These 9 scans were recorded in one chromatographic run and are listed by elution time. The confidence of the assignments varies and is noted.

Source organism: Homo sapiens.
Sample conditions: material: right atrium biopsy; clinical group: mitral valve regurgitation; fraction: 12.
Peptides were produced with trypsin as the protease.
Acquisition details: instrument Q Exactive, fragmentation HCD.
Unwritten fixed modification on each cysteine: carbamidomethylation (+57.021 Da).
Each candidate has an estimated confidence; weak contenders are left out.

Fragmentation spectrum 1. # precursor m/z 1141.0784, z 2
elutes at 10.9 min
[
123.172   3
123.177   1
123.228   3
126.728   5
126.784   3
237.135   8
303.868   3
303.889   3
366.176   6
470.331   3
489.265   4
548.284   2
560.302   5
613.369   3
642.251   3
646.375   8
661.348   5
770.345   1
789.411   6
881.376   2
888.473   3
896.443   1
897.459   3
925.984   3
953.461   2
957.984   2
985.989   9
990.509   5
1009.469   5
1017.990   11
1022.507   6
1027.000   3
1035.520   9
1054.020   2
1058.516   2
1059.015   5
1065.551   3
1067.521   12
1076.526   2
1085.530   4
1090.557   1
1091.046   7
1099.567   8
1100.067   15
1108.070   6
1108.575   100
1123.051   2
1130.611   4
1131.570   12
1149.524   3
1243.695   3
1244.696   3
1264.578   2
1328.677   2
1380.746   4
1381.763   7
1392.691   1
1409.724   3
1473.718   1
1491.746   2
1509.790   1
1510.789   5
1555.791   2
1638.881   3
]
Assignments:
mz,ion
489.27,y4
560.30,y5
661.35,y6
789.41,y7
888.47,y8
1244.70,y11
1381.76,y12
1510.79,y13
1638.88,y14
957.98,y16++
1022.51,y17++
1091.05,y18++
237.14,b2
366.18,b3
642.25,b5
770.35,b6
1149.52,b9
1264.58,b10
1491.75,b12
896.44,b15++
953.46,b16++
1017.99,b17++
1067.52,b18++
925.98,y16-CH4SO++
990.51,y17-CH4SO++
881.38,b7-H2O
1473.72,b12-H2O
1555.79,b13-CH4SO
1009.47,b17-NH3++
1058.52,b18-H2O++
1059.02,b18-NH3++
1108.58,precursor-CH4SO++
1131.57,precursor-H2O++
Candidates:
1. VHEM(+15.99)EKEHLN(+0.98)KVQTANEVK via the M+1 peak	tentative
2. VHEM(+15.99)EKEHLNKVQTANEVK via the M+2 peak	tentative
A deamidated peptide is hard to tell from a heavier isotope of the unmodified one.

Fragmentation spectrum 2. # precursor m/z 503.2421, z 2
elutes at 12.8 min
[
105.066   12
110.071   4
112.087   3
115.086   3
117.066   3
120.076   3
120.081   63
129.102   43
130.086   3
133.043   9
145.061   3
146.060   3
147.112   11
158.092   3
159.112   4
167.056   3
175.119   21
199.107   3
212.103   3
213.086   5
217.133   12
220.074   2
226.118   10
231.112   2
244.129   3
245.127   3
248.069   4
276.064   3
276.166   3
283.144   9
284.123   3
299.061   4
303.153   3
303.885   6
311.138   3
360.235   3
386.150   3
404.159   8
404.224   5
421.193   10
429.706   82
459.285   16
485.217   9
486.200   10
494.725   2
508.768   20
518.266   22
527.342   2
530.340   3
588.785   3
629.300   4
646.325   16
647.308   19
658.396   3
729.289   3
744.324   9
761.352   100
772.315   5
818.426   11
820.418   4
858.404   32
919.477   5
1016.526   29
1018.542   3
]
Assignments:
mz,ion
175.12,y1
276.17,y2
404.22,y3
518.27,y4
646.33,y5
761.35,y6
858.40,y7
429.71,y7++
245.13,b2
158.09,y1-NH3
629.30,y5-NH3
744.32,y6-NH3
421.19,y7-NH3++
217.13,a2
494.73,precursor-NH3++
213.09,internal PN(+0.98)
112.09,imm(R-NH3)
120.08,imm(F)
Candidates:
1. FPN(+0.98)QNQTR	leaning
2. FPNQ(+0.98)NQTR	doubtful
Positional isomers that this scan does not fully resolve.

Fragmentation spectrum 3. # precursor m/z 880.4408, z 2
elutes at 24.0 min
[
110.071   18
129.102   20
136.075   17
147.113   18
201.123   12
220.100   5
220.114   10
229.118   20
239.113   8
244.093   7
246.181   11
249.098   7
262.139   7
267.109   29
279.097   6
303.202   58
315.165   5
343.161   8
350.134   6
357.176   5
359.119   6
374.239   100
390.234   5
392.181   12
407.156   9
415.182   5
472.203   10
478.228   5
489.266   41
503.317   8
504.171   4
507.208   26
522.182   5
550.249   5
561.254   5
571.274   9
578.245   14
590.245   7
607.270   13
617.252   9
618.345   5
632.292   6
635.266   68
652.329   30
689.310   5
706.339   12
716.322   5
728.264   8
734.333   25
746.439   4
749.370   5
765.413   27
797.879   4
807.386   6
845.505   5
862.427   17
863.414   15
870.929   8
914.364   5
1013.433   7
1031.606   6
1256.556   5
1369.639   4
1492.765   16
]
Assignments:
mz,ion
147.11,y1
262.14,y2
390.23,y3
503.32,y4
618.35,y5
746.44,y6
845.51,y7
1031.61,y9
1492.77,y13
267.11,b2
728.26,b6
914.36,b8
1013.43,b9
1256.56,b11
1369.64,b12
749.37,b13++
129.10,y1-H2O
249.10,b2-H2O
797.88,b14-H2O++
239.11,a2
870.93,precursor-H2O++
110.07,imm(H)
Candidates:
1. HESQMDSVVKDLKDK via the M+1 peak	confident

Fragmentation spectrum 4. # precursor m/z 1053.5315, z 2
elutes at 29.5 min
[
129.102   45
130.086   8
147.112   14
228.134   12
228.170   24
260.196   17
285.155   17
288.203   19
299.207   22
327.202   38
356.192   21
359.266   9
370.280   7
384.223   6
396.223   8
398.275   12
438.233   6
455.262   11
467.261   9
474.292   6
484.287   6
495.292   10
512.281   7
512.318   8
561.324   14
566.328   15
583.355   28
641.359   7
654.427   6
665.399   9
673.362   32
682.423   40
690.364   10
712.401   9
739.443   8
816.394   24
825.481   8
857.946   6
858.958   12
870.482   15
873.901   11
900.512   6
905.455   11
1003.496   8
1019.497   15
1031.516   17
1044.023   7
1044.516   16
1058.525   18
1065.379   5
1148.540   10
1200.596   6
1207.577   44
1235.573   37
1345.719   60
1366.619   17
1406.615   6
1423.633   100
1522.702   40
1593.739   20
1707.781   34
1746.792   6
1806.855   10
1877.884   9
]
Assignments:
mz,ion
147.11,y1
260.20,y2
359.27,y3
474.29,y4
561.32,y5
690.36,y6
905.46,y8
1019.50,y9
1148.54,y10
1235.57,y11
1366.62,y12
1423.63,y13
1522.70,y14
1593.74,y15
1707.78,y16
1806.86,y17
1877.88,y18
1003.50,y19++
228.17,b2
299.21,b3
398.28,b4
512.32,b5
583.36,b6
682.42,b7
739.44,b8
870.48,b9
1200.60,b12
816.39,b16++
1746.79,b17
873.90,b17++
129.10,y1-H2O
130.09,y1-NH3
1406.62,y13-NH3
495.29,b5-NH3
566.33,b6-NH3
665.40,b7-NH3
370.28,a4
654.43,a7
1044.02,precursor-H2O++
1044.52,precursor-NH3++
228.13,internal AVG
285.16,internal AVN
356.19,internal AVNA
384.22,internal VNAV
Candidates:
1. VKAVNAVGMSENSQESDVIK via the M+1 peak	confident

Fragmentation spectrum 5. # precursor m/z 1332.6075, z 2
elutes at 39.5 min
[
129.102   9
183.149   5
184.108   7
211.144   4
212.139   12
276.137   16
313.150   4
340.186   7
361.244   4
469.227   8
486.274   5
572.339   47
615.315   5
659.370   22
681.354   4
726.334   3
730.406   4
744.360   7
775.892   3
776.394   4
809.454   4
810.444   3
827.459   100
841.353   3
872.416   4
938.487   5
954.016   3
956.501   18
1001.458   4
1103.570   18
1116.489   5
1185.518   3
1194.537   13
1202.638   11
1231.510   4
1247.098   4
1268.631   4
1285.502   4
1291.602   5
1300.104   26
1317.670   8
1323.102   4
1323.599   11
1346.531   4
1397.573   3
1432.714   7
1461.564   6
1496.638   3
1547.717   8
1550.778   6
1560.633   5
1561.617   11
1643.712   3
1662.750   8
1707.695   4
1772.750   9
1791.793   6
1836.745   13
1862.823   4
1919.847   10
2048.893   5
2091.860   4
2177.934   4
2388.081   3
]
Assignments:
mz,ion
361.24,y3
572.34,y5
659.37,y6
730.41,y7
827.46,y8
956.50,y9
1103.57,y10
1202.64,y11
1317.67,y12
1547.72,y14
1662.75,y15
1791.79,y16
1862.82,y17
1919.85,y18
2048.89,y19
2177.93,y20
2388.08,y22
1194.54,y22++
276.14,b2
486.27,b4
615.32,b5
744.36,b6
872.42,b8
1001.46,b9
1116.49,b10
1231.51,b11
1346.53,b12
1461.56,b13
1560.63,b14
1707.70,b15
1836.75,b16
2091.86,b19
129.10,y1-H2O
809.45,y8-H2O
938.49,y9-H2O
212.14,b2-CH4SO
1397.57,b13-CH4SO
1496.64,b14-CH4SO
1643.71,b15-CH4SO
1772.75,b16-CH4SO
1300.10,precursor-CH4SO++
1323.10,precursor-H2O++
1323.60,precursor-NH3++
183.15,internal PI-CO
211.14,internal PI
313.15,internal PNT
340.19,internal PIE
469.23,internal PIEE
Candidates:
1. M(+15.99)KPIEEGAEDDDDVFEPASPNTLK via the M+1 peak	confident

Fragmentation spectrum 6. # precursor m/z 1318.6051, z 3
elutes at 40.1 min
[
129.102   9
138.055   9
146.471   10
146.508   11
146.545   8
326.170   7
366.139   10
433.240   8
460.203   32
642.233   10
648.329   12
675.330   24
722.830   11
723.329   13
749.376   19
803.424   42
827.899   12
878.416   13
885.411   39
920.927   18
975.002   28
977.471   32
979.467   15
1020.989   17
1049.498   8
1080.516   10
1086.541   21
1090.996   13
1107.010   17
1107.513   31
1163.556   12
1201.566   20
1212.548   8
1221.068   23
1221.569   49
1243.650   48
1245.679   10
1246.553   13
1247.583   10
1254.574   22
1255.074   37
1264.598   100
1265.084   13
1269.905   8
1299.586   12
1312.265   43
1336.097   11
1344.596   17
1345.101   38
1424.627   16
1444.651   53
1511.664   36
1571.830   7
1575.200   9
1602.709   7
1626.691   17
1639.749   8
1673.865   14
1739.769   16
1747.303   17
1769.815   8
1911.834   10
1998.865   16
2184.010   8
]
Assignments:
mz,ion
433.24,y4
648.33,y6
749.38,y7
878.42,y8
979.47,y9
1080.52,y10
1264.60,y12
1424.63,y13
1511.66,y14
1626.69,y15
1739.77,y16
1911.83,y18
1998.87,y19
1254.57,y24++
460.20,b4
675.33,b6
803.42,b7
1086.54,b10
1201.57,b11
1444.65,b13
722.83,b13++
827.90,b15++
1769.82,b16
885.41,b16++
920.93,b17++
977.47,b18++
1020.99,b19++
1049.50,b20++
1107.01,b21++
1163.56,b22++
1221.07,b23++
1344.60,b25++
129.10,y1-H2O
1247.58,y12-NH3
1212.55,b23-NH3++
1336.10,b25-NH3++
1312.27,precursor-NH3+++
326.17,internal DPI
642.23,internal PADDQD
723.33,b13++ isotope
1107.51,b21++ isotope
1221.57,b23++ isotope
1255.07,y24++ isotope
1345.10,b25++ isotope
Candidates:
1. KSEDSKKPADDQDPIDALSGDLDSCPSTTETSQNTAK via the M+2 peak	confident

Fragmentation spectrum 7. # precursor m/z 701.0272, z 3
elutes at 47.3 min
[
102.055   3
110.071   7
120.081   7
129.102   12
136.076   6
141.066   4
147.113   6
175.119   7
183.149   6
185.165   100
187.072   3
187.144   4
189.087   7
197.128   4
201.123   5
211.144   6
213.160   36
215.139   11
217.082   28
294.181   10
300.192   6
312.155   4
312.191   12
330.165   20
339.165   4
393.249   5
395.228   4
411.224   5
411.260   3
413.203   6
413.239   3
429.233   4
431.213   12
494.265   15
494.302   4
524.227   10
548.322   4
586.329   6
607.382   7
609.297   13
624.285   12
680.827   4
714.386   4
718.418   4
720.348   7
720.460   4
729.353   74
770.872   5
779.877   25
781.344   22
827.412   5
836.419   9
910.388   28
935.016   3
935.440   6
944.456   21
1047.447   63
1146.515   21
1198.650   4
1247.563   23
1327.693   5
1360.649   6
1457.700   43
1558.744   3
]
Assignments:
mz,ion
175.12,y1
609.30,y5
781.34,y7
910.39,y8
1047.45,y9
524.23,y9++
1146.52,y10
1247.56,y11
624.29,y11++
1360.65,y12
680.83,y12++
1457.70,y13
729.35,y13++
1558.74,y14
779.88,y14++
836.42,y15++
944.46,y17++
213.16,b2
300.19,b3
429.23,b4
720.35,y13-H2O++
770.87,y14-H2O++
827.41,y15-H2O++
411.22,b4-H2O
185.17,a2
183.15,internal PL-CO
187.07,internal EG
187.14,internal LT-CO
189.09,internal SE-CO
197.13,internal LT-H2O
201.12,internal TV
211.14,internal PL
215.14,internal LT
217.08,internal SE
294.18,internal LTP-H2O
312.16,internal SEL-H2O
312.19,internal LTP
330.17,internal SEL
411.26,internal PLTV
413.24,internal TPLT
431.21,internal SELT
548.32,internal PLTVH
102.06,imm(E)
110.07,imm(H)
120.08,imm(F)
Candidates:
1. LVSELTPLTVHEGDDATFR via the M+1 peak	confident

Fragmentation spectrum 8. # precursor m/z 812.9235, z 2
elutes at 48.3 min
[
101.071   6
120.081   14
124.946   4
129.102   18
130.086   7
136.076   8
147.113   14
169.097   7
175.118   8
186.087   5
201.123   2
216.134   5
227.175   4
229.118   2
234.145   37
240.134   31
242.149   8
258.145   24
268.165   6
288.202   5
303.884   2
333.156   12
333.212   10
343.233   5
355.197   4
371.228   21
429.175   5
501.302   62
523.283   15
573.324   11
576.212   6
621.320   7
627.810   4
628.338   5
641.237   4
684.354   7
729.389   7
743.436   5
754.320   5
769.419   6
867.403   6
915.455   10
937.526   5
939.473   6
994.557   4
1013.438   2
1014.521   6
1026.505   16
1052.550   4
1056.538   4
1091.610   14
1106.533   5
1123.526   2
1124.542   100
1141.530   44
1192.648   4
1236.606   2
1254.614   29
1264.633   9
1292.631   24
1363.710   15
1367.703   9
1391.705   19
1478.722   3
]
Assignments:
mz,ion
147.11,y1
234.15,y2
333.21,y3
501.30,y5
939.47,y9
1026.51,y10
1141.53,y11
1254.61,y12
627.81,y12++
1367.70,y13
684.35,y13++
258.15,b3
371.23,b4
1124.54,b11
1292.63,b13
1391.71,b14
1478.72,b15
129.10,y1-H2O
130.09,y1-NH3
216.13,y2-H2O
1123.53,y11-H2O
1236.61,y12-H2O
240.13,b3-H2O
1106.53,b11-H2O
343.23,a4
1264.63,a13
1363.71,a14
169.10,internal PA
201.12,internal SL
227.18,internal LL
229.12,internal ID
268.17,internal PAV
355.20,internal PAVS
Candidates:
1. GSLLIDSSTIDPAVSK with a sodium ion in place of a proton (+21.982 Da); the site is not settled	fairly confident

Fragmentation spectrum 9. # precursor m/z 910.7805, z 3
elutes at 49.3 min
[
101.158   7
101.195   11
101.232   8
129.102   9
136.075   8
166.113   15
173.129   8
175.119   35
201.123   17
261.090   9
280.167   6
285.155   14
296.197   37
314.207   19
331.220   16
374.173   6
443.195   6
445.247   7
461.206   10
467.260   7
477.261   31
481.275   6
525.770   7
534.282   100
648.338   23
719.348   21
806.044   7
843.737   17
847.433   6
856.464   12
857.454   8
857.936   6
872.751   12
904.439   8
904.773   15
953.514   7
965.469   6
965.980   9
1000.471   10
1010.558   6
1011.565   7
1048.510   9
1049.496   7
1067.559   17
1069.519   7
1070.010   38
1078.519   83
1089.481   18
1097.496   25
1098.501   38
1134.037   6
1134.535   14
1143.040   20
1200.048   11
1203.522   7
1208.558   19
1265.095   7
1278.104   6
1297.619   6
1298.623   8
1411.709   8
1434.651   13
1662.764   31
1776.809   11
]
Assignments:
mz,ion
175.12,y1
331.22,y2
166.11,y2++
280.17,y4++
856.46,y7
953.51,y8
477.26,y8++
1067.56,y9
534.28,y9++
648.34,y11++
965.47,y16++
1078.52,y18++
1143.04,y19++
1208.56,y20++
806.04,y20+++
1265.10,y21++
843.74,y21+++
872.75,y22+++
201.12,b2
314.21,b3
445.25,b4
1434.65,b12
1662.76,b14
1776.81,b15
1200.05,b21++
1278.10,b22++
525.77,y9-NH3++
1069.52,y18-H2O++
1070.01,y18-NH3++
1134.04,y19-H2O++
1134.54,y19-NH3++
296.20,b3-H2O
173.13,a2
904.44,precursor-H2O+++
904.77,precursor-NH3+++
261.09,internal ME
374.17,internal LME
461.21,internal SLME
Candidates:
1. LSLMEPESEFRDIDNPPAEVERR via the M+1 peak	confident